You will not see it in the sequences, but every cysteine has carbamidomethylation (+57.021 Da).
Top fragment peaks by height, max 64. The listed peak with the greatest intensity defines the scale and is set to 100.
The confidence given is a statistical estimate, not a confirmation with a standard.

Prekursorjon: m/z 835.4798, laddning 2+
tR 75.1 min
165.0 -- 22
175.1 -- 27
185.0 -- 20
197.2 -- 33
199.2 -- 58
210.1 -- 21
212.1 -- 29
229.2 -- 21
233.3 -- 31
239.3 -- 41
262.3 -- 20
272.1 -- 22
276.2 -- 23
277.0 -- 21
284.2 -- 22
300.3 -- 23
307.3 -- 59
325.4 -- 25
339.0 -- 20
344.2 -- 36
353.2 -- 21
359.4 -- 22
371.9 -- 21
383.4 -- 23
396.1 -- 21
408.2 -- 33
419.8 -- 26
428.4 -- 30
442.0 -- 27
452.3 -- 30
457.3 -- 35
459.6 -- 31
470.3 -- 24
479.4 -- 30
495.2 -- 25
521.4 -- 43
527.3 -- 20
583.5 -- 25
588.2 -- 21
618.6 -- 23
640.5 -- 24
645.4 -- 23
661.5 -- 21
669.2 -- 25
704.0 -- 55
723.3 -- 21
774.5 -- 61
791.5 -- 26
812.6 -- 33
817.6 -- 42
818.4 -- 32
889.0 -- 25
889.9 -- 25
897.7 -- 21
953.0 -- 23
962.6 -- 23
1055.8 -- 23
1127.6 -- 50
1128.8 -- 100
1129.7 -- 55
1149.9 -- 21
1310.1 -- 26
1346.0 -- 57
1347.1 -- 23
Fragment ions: [(276.2, "y2"), (307.3, "b3-H2O"), (325.4, "b3"), (521.4, "b5"), (640.5, "a6"), (661.5, "y7"), (723.3, "y14(2+)"), (774.5, "y8"), (1149.9, "y11 or b11-H2O"), (1346.0, "y13"), (1347.1, "y13+i")]
Match: KPVPVFIDLGTGAVEK
Probability correct: 0.90
Competing matches: none
PTMs: none
Formula: C78H128N18O22
Error: -0.0 ppm
Matched intensity: 19%
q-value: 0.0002
Source protein: Carbohydrate kinase, PfkB family (DR_1525, Q9RU69)
Organism: Deinococcus radiodurans
Observed mass: 1668.945 Da
Stretches of unproven order: K1-P2, P4-V5, F6-D8, G10-V14, E15-K16

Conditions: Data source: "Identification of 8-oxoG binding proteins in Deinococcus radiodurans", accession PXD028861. The sample was taken from Deinococcus radiodurans R1 = ATCC 13939 = DSM 20539. Conditions of this sample: strain: R1 (ATCC 13939); material: whole-cell lysate; genotype: wild type; treatment: 8-oxoG-modified RNA bait; medium: TGY; time: harvested at OD600 0.8; extract: RNA affinity pull-down eluate. The proteins underwent trypsin digestion. Ion dissociation was performed by HCD. Low-resolution MS/MS; allow 0.5 m/z on fragment masses.